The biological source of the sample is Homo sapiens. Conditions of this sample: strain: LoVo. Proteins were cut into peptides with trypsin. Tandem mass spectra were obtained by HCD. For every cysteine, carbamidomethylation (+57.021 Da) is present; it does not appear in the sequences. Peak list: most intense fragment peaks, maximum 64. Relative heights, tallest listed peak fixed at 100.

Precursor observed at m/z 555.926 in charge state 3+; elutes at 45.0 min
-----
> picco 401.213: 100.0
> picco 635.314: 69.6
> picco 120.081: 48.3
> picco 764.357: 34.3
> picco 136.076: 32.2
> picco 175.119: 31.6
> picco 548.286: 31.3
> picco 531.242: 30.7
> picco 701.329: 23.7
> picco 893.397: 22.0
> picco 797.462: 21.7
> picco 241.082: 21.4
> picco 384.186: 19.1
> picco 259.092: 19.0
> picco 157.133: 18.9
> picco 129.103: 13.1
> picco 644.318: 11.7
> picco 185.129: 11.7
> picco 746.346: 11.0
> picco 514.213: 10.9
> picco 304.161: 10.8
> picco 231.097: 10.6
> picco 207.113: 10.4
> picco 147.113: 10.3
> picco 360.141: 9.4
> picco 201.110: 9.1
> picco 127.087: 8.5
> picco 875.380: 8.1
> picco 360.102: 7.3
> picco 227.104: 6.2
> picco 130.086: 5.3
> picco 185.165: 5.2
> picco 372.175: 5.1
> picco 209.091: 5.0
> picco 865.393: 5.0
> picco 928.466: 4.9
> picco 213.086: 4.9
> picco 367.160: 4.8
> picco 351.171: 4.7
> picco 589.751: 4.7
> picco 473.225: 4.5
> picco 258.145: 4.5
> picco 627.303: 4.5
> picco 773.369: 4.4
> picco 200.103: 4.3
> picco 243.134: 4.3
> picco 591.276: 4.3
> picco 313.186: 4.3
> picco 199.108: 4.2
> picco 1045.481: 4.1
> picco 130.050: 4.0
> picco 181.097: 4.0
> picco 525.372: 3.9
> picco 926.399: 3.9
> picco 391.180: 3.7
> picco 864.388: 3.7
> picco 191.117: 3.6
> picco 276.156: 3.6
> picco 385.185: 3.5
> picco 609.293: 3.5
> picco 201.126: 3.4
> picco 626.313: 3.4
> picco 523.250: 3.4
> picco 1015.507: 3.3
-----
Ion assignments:
y1 175.12
y2 304.16
y3 401.21
y3^2 201.11
y4 548.29
y5 635.31
y6 764.36
y7 893.40
b4 531.24
b5 644.32
b6 773.37
y6-H2O 746.35
y7-H2O 875.38
b3-H2O 384.19
b4-NH3 514.21
b5-H2O 626.31
b5-NH3 627.30
internal PE-CO 199.11
internal PE-H2O 209.09
internal TE-H2O 213.09
internal PE 227.10
internal TE 231.10
internal EE-H2O 241.08
internal EL 243.13
internal EE 259.09
internal TEE 360.14
internal EEL 372.18
internal TEEL 473.23
immonium F 120.08
ID: [Carbamyl]-KTEELEEESFPER
Estimated confidence: 0.99
Competing matches: n/a
Modifications: carbamylation on the N-terminus
Formula: C70H108N18O29
Theoretical neutral mass: 1664.7530 Da
Explained intensity: 68%
Bonds covered: 9 of 12
Residues the ladder does not order: K1-E4